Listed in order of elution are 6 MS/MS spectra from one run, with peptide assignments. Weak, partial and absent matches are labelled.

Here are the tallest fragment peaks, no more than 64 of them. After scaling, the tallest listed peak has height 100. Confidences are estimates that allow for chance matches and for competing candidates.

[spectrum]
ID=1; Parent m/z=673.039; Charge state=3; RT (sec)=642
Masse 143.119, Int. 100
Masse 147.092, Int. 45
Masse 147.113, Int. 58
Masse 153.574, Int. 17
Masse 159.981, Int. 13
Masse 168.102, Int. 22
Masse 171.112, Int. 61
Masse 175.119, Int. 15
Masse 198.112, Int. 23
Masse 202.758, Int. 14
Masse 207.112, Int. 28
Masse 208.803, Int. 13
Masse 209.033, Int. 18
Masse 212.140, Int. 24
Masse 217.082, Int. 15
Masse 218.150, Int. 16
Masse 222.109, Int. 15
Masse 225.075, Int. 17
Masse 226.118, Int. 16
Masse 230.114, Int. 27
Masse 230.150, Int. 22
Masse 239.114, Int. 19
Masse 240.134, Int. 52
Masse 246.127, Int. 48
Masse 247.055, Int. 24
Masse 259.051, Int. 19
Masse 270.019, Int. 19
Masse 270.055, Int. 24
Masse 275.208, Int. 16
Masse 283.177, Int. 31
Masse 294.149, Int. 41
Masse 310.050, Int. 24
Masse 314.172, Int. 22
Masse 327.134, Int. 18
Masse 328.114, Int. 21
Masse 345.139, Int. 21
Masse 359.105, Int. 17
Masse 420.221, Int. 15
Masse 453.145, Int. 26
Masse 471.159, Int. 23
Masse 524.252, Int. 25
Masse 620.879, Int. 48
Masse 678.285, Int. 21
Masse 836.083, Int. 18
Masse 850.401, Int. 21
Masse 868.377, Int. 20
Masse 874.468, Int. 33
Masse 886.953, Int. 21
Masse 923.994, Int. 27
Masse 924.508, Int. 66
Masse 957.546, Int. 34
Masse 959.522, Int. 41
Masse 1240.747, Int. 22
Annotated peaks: y1 147.11, y2 275.21, y10 1240.75, y10^2+ 620.88, y15^2+ 874.47, y16^2+ 923.99, y17^2+ 959.52, b2 171.11, b10^2+ 524.25, a2 143.12
Peptide candidates:
#1 VAVD[Dehydrated]GHTDNRPIRSELKK (0.15)
#2 VAVDGHTD[Dehydrated]NRPIRSELKK (0.15)
#3 anything else (0.70)

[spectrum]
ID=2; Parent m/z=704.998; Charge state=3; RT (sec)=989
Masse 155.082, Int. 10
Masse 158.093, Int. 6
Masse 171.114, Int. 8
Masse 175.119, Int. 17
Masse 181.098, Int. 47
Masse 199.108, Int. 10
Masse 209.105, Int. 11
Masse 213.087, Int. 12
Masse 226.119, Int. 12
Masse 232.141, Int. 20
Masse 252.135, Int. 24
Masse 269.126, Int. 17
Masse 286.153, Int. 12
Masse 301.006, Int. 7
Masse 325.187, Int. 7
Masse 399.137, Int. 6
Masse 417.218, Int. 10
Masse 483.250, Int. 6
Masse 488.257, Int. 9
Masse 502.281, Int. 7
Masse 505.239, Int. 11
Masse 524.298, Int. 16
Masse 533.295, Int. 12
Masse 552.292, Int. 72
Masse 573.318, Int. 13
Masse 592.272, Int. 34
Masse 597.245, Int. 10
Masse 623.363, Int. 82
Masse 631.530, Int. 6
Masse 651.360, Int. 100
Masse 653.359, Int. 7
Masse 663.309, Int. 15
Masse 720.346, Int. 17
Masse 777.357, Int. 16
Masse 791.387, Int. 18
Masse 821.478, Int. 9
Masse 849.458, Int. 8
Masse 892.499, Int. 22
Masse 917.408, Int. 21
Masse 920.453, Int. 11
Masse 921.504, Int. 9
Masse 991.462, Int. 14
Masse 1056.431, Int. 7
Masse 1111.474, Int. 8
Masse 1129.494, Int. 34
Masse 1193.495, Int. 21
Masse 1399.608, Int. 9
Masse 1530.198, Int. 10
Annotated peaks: y1 175.12, y2 232.14, y3^2+ 181.10, y5 505.24, y6 592.27, y7 663.31, y8 777.36, y12 1193.50, y12^2+ 597.25, b6 552.29, b7 651.36, b9 849.46, y1-NH3 158.09, y10-CH4SO 917.41, y12-CH4SO 1129.49, a6 524.30, a7 623.36, int(PG) 155.08, int(AV) 171.11, int(PT) 199.11, int(PD) 213.09, int(APG) 226.12, int(PGAV) 325.19
Peptide candidates:
#1 [Formyl]-RAAPGAVPTAPDGM[Oxidation]NASGSEGR (0.80)
#2 anything else (0.20)

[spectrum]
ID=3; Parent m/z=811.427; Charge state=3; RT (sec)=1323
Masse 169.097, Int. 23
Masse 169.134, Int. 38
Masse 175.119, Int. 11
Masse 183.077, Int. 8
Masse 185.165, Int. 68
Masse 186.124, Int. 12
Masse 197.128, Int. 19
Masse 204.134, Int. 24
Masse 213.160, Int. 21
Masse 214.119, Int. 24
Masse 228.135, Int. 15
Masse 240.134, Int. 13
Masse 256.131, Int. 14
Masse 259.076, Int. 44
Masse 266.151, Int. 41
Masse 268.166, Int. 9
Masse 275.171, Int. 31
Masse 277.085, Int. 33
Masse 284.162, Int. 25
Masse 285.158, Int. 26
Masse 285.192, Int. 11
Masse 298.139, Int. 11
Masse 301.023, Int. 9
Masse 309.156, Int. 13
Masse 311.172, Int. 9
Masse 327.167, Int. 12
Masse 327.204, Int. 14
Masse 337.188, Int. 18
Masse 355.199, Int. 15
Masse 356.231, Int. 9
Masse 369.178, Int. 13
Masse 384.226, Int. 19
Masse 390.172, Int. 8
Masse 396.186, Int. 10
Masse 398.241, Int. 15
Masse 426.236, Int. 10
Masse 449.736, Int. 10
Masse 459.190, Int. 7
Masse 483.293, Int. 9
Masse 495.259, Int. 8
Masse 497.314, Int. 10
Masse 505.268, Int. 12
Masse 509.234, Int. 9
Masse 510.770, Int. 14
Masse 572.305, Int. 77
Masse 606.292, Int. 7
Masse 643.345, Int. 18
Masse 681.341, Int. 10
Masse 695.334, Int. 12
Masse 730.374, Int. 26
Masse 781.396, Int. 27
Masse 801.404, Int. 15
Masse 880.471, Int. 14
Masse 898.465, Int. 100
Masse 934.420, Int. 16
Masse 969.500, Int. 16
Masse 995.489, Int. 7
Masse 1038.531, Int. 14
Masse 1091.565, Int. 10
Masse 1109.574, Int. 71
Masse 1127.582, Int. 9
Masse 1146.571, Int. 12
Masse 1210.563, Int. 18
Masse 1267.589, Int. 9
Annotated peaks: y2 204.13, y3 275.17, y6 572.31, y7 643.35, y8 730.37, y9 801.40, y10 898.47, y10^2+ 449.74, y11 969.50, b8 781.40, b9 880.47, b11 1038.53, b12 1109.57, y2-H2O 186.12, b11-H2O^2+ 510.77, b12-H2O 1091.57, int(GAV) 228.14, int(AAP) 240.13, int(PAS) 256.13, int(PVS-H2O) 266.15, int(APV) 268.17, int(PVS) 284.16, int(PAE) 298.14, int(AAPA) 311.17, int(SAAP) 327.17, int(APVS) 355.20, int(APAE) 369.18, int(PVSAA) 426.24, int(PASAPA) 495.26
Peptide candidates:
#1 KAWVD[Dehydrated]AGAVSAAPVSAAPASAPAEAGK (0.40)
#2 anything else (0.60)

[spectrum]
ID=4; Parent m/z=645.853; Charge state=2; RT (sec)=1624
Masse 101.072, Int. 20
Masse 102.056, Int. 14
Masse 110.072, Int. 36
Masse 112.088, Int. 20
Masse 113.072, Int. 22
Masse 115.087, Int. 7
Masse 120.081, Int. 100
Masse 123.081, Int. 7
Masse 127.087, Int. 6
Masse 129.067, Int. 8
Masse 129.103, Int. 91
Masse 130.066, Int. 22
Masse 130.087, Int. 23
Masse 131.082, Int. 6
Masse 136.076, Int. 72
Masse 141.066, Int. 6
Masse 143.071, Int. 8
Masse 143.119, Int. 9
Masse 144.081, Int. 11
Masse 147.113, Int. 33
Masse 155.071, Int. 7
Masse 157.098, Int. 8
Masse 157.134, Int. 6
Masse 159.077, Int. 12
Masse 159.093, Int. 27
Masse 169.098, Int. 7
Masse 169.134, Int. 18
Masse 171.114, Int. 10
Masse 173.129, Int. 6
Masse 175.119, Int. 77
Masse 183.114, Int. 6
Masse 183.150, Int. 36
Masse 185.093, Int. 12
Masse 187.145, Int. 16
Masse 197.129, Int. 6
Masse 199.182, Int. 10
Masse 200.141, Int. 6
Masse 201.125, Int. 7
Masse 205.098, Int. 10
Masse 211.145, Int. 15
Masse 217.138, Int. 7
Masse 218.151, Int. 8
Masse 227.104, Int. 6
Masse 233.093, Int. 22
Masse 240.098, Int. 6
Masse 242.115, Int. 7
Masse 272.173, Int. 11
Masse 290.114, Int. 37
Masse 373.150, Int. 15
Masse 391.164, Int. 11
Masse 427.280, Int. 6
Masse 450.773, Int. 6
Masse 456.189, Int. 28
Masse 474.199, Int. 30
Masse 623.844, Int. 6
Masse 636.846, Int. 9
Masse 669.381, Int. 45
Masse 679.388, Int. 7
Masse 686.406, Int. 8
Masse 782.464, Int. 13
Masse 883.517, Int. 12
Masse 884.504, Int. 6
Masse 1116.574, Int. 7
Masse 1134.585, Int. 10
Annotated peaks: y1 175.12, y6 686.41, y8^2+ 450.77, b2 233.09, b3 290.11, b4 391.16, b11 1116.57, y3-NH3 427.28, y6-NH3 669.38, y7-NH3 782.46, y8-NH3 883.52, b4-H2O 373.15, b5-H2O 474.20, a2 205.10, parent-H2O^2+ 636.85, imm. R-NH3 112.09, imm. F 120.08
Peptide candidates:
#1 [Formyl]-GFGTTIGNALRR (0.40)
#2 anything else (0.60)

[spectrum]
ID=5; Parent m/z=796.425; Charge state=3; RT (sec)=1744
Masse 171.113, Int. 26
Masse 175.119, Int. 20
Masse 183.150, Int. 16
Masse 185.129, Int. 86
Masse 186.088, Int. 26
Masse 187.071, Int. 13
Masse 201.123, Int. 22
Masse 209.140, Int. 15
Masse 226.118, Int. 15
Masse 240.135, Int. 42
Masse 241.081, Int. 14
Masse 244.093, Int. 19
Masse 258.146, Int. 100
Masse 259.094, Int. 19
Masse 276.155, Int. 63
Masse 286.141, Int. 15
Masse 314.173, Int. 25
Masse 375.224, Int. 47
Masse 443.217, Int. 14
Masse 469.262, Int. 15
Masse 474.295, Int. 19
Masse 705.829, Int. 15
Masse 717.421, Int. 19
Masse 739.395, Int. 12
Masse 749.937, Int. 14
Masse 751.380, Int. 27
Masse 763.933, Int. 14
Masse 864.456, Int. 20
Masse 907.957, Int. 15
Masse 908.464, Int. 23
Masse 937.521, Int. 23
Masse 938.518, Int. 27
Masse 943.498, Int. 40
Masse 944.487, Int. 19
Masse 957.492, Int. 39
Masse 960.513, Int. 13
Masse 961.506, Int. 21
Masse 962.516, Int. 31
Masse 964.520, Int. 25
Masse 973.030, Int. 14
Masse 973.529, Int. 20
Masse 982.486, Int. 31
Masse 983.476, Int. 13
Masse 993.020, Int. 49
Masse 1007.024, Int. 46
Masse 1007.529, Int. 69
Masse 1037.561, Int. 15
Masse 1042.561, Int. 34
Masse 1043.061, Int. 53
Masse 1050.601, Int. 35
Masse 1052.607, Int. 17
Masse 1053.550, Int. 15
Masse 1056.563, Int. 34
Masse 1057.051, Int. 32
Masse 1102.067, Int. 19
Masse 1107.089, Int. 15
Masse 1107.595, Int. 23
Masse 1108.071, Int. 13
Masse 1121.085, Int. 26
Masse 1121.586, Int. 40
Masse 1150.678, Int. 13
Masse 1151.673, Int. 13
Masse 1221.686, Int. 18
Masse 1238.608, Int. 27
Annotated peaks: y2 276.16, y3 375.22, y4 474.30, y7 717.42, y10 982.49, y13 1238.61, y19^2+ 973.03, y20^2+ 1037.56, y21^2+ 1102.07, b2 185.13, b3 314.17, b4 443.22, b8 937.52, b8^2+ 469.26, b9 1050.60, b17^2+ 864.46, b18^2+ 907.96, b19^2+ 957.49, b20^2+ 1007.02, b21^2+ 1056.56, b22^2+ 1121.09, y2-H2O 258.15, y19-NH3^2+ 964.52, int(VA) 171.11, int(AN) 186.09, int(EE-H2O) 241.08, int(EE) 259.09, b18^2+ iso1 908.46, b8 iso1 938.52, y19^2+ iso1 973.53, b20^2+ iso1 1007.53, b22^2+ iso1 1121.59
Peptide candidates:
#1 ALEEPIRQIVANAGGEGSVVVEK with a sodium ion in place of a proton (+21.982 Da) (unlocalised) (0.90)

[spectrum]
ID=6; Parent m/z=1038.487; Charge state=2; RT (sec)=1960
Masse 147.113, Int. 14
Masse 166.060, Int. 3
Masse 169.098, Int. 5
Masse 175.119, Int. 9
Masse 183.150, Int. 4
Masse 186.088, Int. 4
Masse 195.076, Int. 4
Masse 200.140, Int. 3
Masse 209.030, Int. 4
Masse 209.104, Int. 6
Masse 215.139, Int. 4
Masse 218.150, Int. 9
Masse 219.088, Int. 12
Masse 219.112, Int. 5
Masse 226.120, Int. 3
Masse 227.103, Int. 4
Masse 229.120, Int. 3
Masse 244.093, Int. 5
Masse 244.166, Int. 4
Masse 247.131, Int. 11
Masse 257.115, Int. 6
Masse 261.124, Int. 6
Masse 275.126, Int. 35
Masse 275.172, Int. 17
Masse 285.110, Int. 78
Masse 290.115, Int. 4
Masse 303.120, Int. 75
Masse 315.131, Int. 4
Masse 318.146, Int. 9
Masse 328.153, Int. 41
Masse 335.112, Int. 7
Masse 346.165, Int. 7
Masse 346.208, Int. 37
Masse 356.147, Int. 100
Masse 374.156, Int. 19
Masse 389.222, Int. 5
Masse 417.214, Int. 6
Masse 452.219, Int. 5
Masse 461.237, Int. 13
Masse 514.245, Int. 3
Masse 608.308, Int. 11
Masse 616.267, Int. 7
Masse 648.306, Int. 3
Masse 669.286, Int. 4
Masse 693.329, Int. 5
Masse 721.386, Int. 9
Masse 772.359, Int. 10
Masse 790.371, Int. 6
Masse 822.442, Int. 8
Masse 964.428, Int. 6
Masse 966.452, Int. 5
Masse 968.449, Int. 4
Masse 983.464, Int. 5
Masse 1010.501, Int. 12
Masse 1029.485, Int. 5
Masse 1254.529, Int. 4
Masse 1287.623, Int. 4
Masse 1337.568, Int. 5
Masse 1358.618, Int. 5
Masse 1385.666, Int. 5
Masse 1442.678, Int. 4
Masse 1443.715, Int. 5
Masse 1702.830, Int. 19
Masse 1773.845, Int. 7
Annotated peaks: y1 147.11, y2 218.15, y3 275.17, y4 346.21, y5 461.24, y6 608.31, y7 721.39, y8 822.44, y10 1010.50, y13 1385.67, y13^2+ 693.33, y14 1442.68, y16 1702.83, y17 1773.85, b1 166.06, b2 303.12, b3 374.16, b7 790.37, b11 1254.53, y2-H2O 200.14, b2-H2O 285.11, b3-H2O 356.15, b5-H2O 616.27, b7-H2O 772.36, b12-H2O 1337.57, b12-H2O^2+ 669.29, a2 275.13, a3 346.17, parent-H2O^2+ 1029.49, int(AP) 169.10, int(HA) 209.10, int(TI) 215.14, int(DAG) 244.09, int(PY) 261.12, int(GMT) 290.12, int(DAGA) 315.13, int(PYG) 318.15, int(PYGV) 417.21
Peptide candidates:
#1 [Formyl]-HHAPYGVFEGMTIFDAGAK (0.90)
Explained intensity: 77%
Bond coverage: 15 of 18
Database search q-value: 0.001
Stretches of unproven order: P4-Y5, F8-E9, G10-M11

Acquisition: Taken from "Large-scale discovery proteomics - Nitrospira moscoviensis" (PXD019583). Source species: Nitrospira moscoviensis. Sample details: strain: M-1; genome: NZ_CP011801.1; material: cells; medium: NOB mineral salts medium with nitrite; setting: membrane bioreactor, steady state; extract: membrane protein fraction (DDM solubilised). Peptides were produced with trypsin as the protease. The experiment used Q Exactive as its mass spectrometer.